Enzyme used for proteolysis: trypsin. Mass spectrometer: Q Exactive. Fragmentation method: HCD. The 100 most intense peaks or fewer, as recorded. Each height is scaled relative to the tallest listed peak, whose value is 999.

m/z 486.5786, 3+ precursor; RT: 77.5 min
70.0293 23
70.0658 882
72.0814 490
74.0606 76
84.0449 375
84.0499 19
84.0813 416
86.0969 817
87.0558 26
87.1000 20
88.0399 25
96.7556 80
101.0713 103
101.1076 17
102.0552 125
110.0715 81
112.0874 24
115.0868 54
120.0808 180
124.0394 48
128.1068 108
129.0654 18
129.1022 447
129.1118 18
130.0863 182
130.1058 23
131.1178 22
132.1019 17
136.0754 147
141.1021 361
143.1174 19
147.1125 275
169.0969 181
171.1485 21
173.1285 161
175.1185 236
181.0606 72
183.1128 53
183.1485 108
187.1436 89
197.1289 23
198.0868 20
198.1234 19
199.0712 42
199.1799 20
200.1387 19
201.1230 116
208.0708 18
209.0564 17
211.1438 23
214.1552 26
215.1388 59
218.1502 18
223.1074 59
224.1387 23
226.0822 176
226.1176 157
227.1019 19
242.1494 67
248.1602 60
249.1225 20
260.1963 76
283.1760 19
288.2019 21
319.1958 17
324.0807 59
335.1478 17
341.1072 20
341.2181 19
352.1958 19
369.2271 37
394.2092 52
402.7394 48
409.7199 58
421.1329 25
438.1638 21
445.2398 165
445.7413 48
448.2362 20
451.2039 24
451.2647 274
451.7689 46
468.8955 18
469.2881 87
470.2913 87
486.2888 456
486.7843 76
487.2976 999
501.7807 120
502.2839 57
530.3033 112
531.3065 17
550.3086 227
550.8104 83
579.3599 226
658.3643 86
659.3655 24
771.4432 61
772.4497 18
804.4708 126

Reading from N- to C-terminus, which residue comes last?
It is lysine (K).

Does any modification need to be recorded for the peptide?
No, none.

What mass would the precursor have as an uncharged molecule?
Result 1456.714 Da; calc: (m/z − 1.00728) × 3.

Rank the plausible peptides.
ENDPLAVRDEATK
P(correct): 99%

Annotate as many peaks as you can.
70.0658 = P immonium | 72.0814 = V immonium | 74.0606 = y1 2+ | 84.0449 = E-H2O immonium | 84.0813 = K-NH3 immonium | 86.0969 = L/I immonium | 87.0558 = N immonium | 87.1000 = L/I immonium isotope | 88.0399 = D immonium | 101.1076 = K immonium | 102.0552 = a1 | 112.0874 = R-NH3 immonium | 129.1022 = y1-H2O | 129.1118 = R immonium | 130.0863 = y1-NH3 | 130.1058 = y1-H2O isotope | 147.1125 = y1 | 226.0822 = b2-H2O | 248.1602 = y2 | 319.1958 = y3 | 341.1072 = b3-H2O | 409.7199 = y7 2+ | 438.1638 = b4-H2O | 445.2398 = y8 2+ | 445.7413 = y8 2+ isotope | 448.2362 = y4 | 501.7807 = y9 2+ | 502.2839 = y9 2+ isotope | 550.3086 = y10 2+ | 550.8104 = y10 2+ isotope

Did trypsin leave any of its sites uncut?
The count is 1, after R8.

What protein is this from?
Carboxylesterase type B domain-containing protein (TRIADDRAFT_32085, B3SA33, Trichoplax adhaerens), residues 369 to 381.

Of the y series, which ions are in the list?
y1, y2, y3, y4, y7, y8, y9 and y10.

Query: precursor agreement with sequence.
Using the theoretical m/z of 486.5792, one obtains an error of -1.2 ppm.